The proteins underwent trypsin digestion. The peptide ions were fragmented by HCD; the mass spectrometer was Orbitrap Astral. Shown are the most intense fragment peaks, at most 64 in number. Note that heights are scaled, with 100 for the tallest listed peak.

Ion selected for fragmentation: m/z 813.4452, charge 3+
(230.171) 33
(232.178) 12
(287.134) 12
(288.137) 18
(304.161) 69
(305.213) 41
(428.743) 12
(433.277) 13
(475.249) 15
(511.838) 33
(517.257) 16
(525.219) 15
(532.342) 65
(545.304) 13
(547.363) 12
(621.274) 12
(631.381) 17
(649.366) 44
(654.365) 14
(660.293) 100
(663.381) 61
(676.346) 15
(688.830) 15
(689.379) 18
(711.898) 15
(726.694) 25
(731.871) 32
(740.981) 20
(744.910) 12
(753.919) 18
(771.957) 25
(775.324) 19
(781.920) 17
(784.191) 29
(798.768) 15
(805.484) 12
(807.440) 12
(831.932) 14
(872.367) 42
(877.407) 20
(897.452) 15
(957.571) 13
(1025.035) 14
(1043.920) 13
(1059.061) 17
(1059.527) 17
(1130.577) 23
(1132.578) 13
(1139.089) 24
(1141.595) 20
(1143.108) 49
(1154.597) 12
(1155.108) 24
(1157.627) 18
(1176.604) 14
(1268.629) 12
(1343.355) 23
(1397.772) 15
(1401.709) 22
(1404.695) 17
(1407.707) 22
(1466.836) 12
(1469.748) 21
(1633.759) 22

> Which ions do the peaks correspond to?
287.134 [y2-NH3] | 288.137 [GVM internal] | 304.161 [y2] | 305.213 [intact tag] | 433.277 [b2] | 532.342 [b3] | 660.293 [y6] | 663.381 [b4] | 731.871 [y11++] | 775.324 [y7] | 807.440 [precursor-H2O+++] | 831.932 [y13++] | 872.367 [y8] | 1059.061 [b16-H2O++]

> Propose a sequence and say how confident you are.
(+304.21)-AGVMLTVGTK(+304.21)PDGSPDER
Assignment confidence: secure